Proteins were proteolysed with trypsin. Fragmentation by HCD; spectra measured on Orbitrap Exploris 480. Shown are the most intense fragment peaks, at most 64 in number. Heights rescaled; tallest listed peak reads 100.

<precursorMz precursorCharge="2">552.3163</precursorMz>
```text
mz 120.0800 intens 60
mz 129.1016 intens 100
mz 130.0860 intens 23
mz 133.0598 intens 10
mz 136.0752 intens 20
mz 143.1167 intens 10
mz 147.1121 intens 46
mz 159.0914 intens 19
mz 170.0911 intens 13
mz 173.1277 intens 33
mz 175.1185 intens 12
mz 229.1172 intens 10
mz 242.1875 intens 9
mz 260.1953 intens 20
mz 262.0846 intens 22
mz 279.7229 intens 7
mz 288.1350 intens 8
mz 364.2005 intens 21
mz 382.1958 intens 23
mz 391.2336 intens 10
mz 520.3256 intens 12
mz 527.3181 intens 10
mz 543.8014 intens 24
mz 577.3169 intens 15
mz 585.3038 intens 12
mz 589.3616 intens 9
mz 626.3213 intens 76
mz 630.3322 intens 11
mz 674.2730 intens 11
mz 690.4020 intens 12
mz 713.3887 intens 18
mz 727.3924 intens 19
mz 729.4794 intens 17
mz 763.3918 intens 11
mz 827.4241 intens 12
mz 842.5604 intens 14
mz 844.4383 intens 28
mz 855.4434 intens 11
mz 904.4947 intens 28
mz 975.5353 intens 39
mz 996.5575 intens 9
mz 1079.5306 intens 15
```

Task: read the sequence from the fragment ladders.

Precursor at m/z 552.3163 and 2+, hence neutral mass 1102.618 Da.

y series from the C-terminal end, starting value H2O + H+ (19.018):
y1 147.1121: +128.0943 = K
y2 260.1953: +113.0832 = L/I
y3 391.2336: +131.0383 = M
y4 577.3169: +186.0833 = W
y5 690.4020: +113.0851 = L/I
y7 904.4947: +214.0927 = a gap, perhaps D + V
y8 975.5353: +71.0406 = A
Between the last y ion and the whole peptide (MH+): 128.09 = K

Starting from a proton (1.007), the b series reads from the N-terminus:
b(n) 527.3181: +526.3108 = a gap, left open
b(n) 713.3887: +186.0706 = W
b(n) 844.4383: +131.0496 = M
Beyond the last b ion, up to the whole peptide (MH+, less water): 241.18 = a gap, perhaps K + L/I

Sequence with mass gaps: KA{214.0927}LWMLK. L stands for leucine or isoleucine, which have the same mass.

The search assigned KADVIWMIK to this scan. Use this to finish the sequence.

DV weighs 214.095, for the gap of 214.0927.
The peptide's calculated mass is 1102.621 Da.

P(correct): 99%
Annotation: 147.1121 = y1; 260.1953 = y2; 391.2336 = y3; 577.3169 = y4; 690.4020 = y5; 904.4947 = y7; 975.5353 = y8; 527.3181 = b5; 713.3887 = b6; 844.4383 = b7; 129.1016 = y1-H2O; 130.0860 = y1-NH3; 242.1875 = y2-H2O; 827.4241 = b7-NH3; 543.8014 = precursor-NH3 2+; 159.0914 = imm W